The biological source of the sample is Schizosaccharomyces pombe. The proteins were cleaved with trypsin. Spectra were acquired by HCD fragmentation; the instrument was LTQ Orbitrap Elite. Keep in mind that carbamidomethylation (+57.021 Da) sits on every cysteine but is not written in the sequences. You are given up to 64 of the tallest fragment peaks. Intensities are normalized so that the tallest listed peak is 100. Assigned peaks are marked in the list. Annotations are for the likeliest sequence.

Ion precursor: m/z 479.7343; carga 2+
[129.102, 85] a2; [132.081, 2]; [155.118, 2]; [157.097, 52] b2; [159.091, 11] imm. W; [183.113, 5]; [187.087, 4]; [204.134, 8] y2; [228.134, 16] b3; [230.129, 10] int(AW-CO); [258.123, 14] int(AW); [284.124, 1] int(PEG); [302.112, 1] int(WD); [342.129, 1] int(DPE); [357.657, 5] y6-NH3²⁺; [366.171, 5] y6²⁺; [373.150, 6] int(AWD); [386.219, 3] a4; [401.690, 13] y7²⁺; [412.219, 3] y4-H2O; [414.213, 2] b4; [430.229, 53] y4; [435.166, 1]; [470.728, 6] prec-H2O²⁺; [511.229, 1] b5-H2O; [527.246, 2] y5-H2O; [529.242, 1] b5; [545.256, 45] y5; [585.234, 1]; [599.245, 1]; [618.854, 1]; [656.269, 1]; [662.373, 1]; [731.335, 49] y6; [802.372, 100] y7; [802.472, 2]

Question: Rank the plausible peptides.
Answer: GVAWDPEGK (99%)

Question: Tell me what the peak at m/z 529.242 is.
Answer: m/z 529.242 is identified as b5, representing the first 5 residues (GVAWD), charge 1+.

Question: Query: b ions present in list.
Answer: b2, b3, b4 and b5.